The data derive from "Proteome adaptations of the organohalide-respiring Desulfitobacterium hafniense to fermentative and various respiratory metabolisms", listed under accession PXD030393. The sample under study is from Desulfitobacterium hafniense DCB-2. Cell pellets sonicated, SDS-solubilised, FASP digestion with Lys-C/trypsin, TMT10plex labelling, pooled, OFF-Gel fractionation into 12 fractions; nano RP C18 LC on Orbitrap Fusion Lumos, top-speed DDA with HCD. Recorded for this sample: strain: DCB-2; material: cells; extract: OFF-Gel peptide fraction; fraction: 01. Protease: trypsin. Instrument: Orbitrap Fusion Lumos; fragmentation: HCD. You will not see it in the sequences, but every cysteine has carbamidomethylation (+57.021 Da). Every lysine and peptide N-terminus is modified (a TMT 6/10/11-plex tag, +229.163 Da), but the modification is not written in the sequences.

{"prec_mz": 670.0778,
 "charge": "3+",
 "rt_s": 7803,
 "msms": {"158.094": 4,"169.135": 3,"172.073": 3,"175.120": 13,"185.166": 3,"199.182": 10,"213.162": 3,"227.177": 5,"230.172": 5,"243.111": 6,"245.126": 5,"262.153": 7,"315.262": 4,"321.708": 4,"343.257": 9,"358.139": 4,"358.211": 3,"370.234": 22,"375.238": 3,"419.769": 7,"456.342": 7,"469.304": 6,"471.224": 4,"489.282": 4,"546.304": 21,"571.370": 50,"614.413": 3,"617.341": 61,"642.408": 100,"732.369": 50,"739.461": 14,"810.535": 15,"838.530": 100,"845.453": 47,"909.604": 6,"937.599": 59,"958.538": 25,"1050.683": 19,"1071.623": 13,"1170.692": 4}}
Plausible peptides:
#1 LLDAPVVLILDAGNLSR, probability 0.99
Modifications: only the fixed ones | Chemical formula: C88[13C]4H159N22[15N]O26 | Monoisotopic mass: 2007.1931 Da | Mass error: +9.2 ppm | Explained intensity: 94% | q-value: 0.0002 | Protein's organism: Desulfitobacterium hafniense | Observed mass: 2007.212 Da | Order not fixed by the main ion series: none
Fragment annotation: y1-17 at 158.094, internal GN at 172.073, y1 at 175.120, internal VL-28 at 185.166, internal LI-28 at 199.182, internal VL at 213.162, internal LI at 227.177, tag ion at 230.172, internal AGN at 243.111, y2-17 at 245.126, y2 at 262.153, a1 at 315.262, b1 at 343.257, internal DAGN at 358.139, y3-17 at 358.211, y3 at 375.238, b2 at 456.342, y4 at 489.282, y5 at 546.304, b3 at 571.370, a4 at 614.413, y6 at 617.341, b4 at 642.408, y7 at 732.369, b5 at 739.461, a6 at 810.535, b6 at 838.530, y8 at 845.453, a7 at 909.604, b7 at 937.599, y9 at 958.538, b8 at 1050.683, y10 at 1071.623, y11 at 1170.692